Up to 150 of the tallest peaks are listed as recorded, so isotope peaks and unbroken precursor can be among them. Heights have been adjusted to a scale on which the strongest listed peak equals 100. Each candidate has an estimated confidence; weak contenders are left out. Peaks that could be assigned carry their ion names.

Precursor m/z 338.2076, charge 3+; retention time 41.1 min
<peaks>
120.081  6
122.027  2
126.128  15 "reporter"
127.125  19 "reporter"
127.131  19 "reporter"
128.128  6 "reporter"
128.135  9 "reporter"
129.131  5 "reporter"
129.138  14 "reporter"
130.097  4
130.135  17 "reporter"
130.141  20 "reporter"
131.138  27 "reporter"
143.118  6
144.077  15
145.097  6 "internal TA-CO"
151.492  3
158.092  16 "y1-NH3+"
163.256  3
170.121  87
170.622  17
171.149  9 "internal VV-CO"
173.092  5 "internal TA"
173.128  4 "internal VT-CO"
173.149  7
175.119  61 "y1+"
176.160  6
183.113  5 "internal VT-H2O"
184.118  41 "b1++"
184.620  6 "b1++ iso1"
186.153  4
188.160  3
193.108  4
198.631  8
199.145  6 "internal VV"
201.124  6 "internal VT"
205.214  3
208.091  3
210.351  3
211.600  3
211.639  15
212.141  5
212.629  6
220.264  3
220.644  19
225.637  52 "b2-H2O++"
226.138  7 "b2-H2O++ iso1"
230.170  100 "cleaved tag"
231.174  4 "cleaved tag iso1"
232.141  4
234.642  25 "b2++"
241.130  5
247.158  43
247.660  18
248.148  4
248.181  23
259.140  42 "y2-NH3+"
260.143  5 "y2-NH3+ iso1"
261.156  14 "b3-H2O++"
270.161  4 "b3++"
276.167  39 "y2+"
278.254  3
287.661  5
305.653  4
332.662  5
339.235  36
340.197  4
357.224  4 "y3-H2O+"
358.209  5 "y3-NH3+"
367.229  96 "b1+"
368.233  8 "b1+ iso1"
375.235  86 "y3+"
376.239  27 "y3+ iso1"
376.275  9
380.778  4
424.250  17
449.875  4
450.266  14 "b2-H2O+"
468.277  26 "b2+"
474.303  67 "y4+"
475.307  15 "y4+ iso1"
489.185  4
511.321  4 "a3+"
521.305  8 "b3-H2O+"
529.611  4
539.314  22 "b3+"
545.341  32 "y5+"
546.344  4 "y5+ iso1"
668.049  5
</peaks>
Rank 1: [TMT6plex]-HTAVVTR (99%)
Modifications: a TMT 6/10/11-plex tag on the N-terminus
Cleavages seen: 6 of 6
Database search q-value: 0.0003
From protein: RCC1 domain-containing protein 1 (RCCD1, A6NED2)
Position in protein: 311-317
Protein's organism: Homo sapiens
Measured neutral mass: 1011.601 Da
Order not shown by the fragments: none

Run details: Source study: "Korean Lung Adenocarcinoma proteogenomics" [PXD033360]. This sample is of Homo sapiens origin. Conditions of this sample: material: lung tissue; clinical group: never-smoker lung adenocarcinoma without EGFR or ALK alteration; extract: tryptic peptides, high-pH reversed-phase fraction, global proteome; fraction: 12. Digestion of the proteins employed trypsin. How were the spectra acquired? On Q Exactive, using HCD.